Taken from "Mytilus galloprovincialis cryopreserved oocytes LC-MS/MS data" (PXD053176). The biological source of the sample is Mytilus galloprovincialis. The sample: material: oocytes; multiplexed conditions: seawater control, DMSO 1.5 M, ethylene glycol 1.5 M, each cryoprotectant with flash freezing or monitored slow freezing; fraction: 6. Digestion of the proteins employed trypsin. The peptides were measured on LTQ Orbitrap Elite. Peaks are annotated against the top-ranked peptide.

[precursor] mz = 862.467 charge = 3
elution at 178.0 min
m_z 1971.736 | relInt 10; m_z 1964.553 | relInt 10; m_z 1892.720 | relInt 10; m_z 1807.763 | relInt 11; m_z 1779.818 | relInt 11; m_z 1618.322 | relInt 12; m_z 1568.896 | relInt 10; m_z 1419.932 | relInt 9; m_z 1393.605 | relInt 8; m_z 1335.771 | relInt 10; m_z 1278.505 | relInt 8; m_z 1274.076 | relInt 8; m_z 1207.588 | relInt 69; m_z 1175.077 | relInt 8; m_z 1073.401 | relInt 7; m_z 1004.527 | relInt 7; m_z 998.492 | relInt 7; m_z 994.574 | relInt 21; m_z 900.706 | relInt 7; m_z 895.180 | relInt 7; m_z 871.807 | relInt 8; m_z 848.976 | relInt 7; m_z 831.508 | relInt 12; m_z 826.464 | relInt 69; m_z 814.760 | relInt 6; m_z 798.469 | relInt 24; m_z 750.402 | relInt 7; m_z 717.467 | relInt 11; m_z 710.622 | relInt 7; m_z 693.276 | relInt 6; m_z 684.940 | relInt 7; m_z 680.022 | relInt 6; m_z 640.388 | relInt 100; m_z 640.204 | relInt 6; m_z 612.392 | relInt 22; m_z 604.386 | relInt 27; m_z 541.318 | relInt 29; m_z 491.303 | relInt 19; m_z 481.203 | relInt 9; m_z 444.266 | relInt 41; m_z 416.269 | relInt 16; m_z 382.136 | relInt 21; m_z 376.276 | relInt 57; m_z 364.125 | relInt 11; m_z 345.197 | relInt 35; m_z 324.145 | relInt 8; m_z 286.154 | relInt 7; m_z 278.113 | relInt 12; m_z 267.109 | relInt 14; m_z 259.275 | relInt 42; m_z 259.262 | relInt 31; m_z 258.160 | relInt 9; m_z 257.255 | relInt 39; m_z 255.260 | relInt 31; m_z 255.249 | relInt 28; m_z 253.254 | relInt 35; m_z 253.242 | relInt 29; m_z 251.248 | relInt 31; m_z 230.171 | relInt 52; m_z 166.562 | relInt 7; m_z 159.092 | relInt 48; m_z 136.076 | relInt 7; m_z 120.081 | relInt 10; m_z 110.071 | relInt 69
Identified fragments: {"376.276": "y1 +K(+229.16)", "491.303": "y2 +D", "604.386": "y3 +L", "717.467": "y4 +I", "831.508": "y5 +N", "994.574": "y6 +Y", "345.197": "b1 +(+229.16)-D", "444.266": "b2 +V", "541.318": "b3 +P", "640.388": "b4 +V", "826.464": "b5 +W", "1207.588": "b8 +HED", "416.269": "a2", "612.392": "a4", "798.469": "a5", "258.160": "int(VW-CO)", "267.109": "int(HE)", "278.113": "int(YN)", "286.154": "int(VW)", "324.145": "int(WH)", "364.125": "int(HED-H2O)", "382.136": "int(HED)", "481.203": "int(HEDV)", "110.071": "H immonium", "136.076": "Y immonium", "159.092": "W immonium", "230.171": "whole tag"}
Assignment: (+229.16)-DVPVWHEDVWVYNILDK(+229.16) - near certain, 99%
PTMs: a TMT 6/10/11-plex tag on the N-terminus and a TMT 6/10/11-plex tag on K17; Chemical formula: C117[13C]8H183N25[15N]2O32; Bond coverage: 12 of 16; Source protein: Oligopeptidase A (MGAL_10B077997, A0A8B6HDJ6); Stretches of unproven order: H6-D8, V9-V11